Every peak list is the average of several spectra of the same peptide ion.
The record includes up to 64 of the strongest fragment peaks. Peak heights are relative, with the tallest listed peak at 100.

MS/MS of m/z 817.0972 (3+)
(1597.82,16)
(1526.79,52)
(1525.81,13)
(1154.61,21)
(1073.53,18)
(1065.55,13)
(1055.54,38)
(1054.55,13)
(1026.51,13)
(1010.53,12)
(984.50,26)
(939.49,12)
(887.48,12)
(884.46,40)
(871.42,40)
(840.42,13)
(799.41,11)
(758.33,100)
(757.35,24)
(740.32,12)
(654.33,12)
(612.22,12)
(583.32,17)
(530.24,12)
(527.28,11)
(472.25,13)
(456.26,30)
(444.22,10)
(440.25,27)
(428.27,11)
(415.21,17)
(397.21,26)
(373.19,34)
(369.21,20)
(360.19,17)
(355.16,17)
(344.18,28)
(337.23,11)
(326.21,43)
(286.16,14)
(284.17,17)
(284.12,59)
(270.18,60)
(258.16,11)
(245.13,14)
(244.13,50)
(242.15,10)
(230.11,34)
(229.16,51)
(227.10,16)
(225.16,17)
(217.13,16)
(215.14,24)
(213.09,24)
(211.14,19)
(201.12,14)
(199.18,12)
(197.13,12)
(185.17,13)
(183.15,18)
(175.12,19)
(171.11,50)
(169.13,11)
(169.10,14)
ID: GIVWPDAIAPFQVAILPMN[Deamidated]MHK - 0.99
Intensity explained: 44%
Organism: Escherichia coli
Annotation:
  284.17 y2
  415.21 y3
  530.24 y4
  758.33 y6
  871.42 y7
  984.50 y8
  1055.54 y9
  1154.61 y10
  1526.79 y13
  1597.82 y14
  171.11 b2
  270.18 b3
  456.26 b4
  397.21 y3-H2O
  428.27 a4
  284.12 int(PDA)
  373.19 int(PFQ)
  444.22 int(APFQ)
  472.25 int(PFQV)
  612.22 int(PMN[Deamidated]MH)

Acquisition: Taxonomy: Escherichia coli. The peptide ions were fragmented by HCD.